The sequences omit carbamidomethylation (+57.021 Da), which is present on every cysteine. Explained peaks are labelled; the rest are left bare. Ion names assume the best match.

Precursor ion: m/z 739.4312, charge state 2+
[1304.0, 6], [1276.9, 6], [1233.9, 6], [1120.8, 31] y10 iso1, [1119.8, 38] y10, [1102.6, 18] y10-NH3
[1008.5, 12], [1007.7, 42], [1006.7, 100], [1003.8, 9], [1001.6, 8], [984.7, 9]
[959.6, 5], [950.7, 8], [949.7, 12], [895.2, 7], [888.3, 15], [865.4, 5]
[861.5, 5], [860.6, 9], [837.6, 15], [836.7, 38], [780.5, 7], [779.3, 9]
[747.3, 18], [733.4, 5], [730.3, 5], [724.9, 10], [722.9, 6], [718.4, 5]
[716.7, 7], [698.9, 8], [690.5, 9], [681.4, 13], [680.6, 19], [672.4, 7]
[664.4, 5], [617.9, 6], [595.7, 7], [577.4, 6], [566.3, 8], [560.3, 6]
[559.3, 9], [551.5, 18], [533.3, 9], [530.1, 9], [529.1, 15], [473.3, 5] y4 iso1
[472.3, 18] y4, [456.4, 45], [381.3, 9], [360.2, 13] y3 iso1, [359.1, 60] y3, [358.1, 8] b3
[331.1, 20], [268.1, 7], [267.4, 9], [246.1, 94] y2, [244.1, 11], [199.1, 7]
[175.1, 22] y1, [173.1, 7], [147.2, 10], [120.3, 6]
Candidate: NDKDKPLPPLLAR with an M+1 precursor (65%) / SDRDKPLPPLLAR (5%)
The evidence is split between these peptides.

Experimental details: The sample was prepared from Homo sapiens. Proteins were proteolysed with trypsin. Run on Q Exactive HF, fragmented with HCD. Fragment m/z values are accurate only to about 0.5.